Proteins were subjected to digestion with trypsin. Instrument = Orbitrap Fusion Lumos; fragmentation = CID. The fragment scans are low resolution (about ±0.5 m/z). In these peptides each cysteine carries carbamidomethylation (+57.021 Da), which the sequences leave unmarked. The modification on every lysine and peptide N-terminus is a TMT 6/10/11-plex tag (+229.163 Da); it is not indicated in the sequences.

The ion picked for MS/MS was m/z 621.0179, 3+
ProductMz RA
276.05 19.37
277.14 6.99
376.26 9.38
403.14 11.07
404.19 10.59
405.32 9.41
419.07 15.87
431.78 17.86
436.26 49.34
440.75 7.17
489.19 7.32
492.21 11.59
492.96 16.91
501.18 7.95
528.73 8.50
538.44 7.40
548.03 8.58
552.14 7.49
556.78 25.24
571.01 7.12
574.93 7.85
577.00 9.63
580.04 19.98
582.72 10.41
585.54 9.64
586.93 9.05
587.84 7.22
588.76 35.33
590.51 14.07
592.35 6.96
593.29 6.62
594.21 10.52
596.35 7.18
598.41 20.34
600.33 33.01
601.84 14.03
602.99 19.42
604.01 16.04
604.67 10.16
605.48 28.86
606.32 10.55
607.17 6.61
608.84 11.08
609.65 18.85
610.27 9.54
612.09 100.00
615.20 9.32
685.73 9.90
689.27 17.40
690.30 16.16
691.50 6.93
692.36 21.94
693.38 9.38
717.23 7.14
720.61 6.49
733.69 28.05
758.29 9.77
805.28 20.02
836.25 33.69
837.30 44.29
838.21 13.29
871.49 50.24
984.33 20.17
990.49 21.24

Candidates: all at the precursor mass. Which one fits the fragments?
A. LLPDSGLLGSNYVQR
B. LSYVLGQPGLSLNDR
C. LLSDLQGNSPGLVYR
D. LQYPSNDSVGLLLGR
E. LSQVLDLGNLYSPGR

B = LSYVLGQPGLSLNDR. Count of matched b and y ions: 0 for A, 11 for B, 3 for C, 1 for D and 5 for E.

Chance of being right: 0.99
Annotated peaks: y8(2+) at 436.26 | y10(2+) at 528.73 | y11(2+) at 585.54 | precursor-H2O(3+) at 615.20 | b4 at 692.36 | b4 iso1 at 693.38 | y6 at 717.23 | b5 at 805.28 | y8 at 871.49 | b7 at 990.49